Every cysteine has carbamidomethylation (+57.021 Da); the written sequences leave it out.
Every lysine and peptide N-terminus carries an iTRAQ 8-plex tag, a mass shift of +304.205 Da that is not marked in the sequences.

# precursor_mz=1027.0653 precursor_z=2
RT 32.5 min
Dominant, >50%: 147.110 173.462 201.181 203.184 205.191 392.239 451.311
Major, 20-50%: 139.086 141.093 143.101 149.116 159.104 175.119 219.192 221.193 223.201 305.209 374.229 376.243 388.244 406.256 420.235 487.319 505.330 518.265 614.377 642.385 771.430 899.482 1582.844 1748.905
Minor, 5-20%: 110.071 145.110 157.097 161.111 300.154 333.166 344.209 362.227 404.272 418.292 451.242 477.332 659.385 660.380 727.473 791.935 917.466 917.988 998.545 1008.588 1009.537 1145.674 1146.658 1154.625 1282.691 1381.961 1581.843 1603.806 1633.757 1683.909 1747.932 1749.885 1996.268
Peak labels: 451.311 is y1, 1282.691 is y9, 392.239 is b1, 505.330 is b2, 642.385 is b3, 771.430 is b4, 899.482 is b5, 998.545 is b6, 487.319 is b2-H2O, 1154.625 is b8-H2O, 477.332 is a2, 614.377 is a3, 110.071 is immonium H, 305.209 is intact tag
Sequences that fit:
#1 SIHEQVSSISETK: 99%
Formula: C74[13C]14H149N23[15N]2O30
Precursor mass error: -7.4 ppm
Share of listed intensity explained: 26%
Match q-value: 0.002
Measured neutral mass: 2052.116 Da

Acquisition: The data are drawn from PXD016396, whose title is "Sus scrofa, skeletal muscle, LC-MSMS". Origin (species): Sus scrofa domesticus. Sample details: run type: fraction series; strain: Duroc x Landrace x Large White crossbred; material: longissimus dorsi skeletal muscle; multiplexed diets: control (1.31% lysine), lysine deficiency (0.83% lysine), lysine rescue, pooled reference; fraction: 12. Proteins were subjected to digestion with trypsin. Note that the data were acquired on Orbitrap Fusion with HCD fragmentation.